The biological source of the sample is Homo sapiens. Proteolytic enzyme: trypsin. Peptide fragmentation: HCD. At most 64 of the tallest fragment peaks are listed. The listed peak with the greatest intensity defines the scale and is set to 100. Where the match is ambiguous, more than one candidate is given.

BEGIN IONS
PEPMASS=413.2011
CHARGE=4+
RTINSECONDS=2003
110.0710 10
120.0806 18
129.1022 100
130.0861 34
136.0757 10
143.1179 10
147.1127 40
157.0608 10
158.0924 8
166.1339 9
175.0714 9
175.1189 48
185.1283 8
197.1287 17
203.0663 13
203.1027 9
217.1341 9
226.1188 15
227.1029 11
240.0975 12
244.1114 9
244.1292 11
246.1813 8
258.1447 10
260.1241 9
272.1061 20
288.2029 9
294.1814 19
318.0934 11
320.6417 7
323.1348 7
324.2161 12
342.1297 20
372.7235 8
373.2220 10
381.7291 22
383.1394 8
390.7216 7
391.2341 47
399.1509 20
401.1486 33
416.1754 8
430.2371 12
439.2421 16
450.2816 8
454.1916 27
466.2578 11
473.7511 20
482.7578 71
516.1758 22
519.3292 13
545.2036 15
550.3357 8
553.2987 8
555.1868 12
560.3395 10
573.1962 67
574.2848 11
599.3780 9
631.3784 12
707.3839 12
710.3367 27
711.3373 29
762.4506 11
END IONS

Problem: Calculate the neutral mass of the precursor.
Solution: 1648.775 Da, the result of (m/z minus 1.00728) times 4.

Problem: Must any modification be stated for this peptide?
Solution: Yes, the peptide bears carbamylation on the N-terminus.

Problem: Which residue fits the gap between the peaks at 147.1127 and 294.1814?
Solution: Spacing 147.0687 -> phenylalanine (F), residue mass 147.0684.

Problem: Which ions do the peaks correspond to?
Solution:
120.0806 imm(F)
129.1022 y1-H2O
130.0861 y1-NH3
147.1127 y1
175.0714 int(SD-CO)
203.0663 int(SD)
227.1029 int(PE)
244.1114 a2
244.1292 int(DK)
258.1447 int(GLS)
272.1061 b2
294.1814 y2
318.0934 int(SDD)
324.2161 y5++
342.1297 int(PED)
372.7235 y6-H2O++
373.2220 y3-H2O
381.7291 y6++
383.1394 b3-H2O
391.2341 y3
399.1509 int(PEDG)
401.1486 b3
430.2371 y7-H2O++
439.2421 y7++
473.7511 y8-H2O++
482.7578 y8++
516.1758 b4
519.3292 y4
545.2036 a5
555.1868 b5-H2O
573.1962 b5
762.4506 y6

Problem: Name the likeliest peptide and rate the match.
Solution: [+43.0058]-MPEDGLSDDKKPFK 99%

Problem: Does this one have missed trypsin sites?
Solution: After K10; 1 in total.

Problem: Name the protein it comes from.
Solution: Caldesmon (CALD1, Q05682), residues 622 to 635.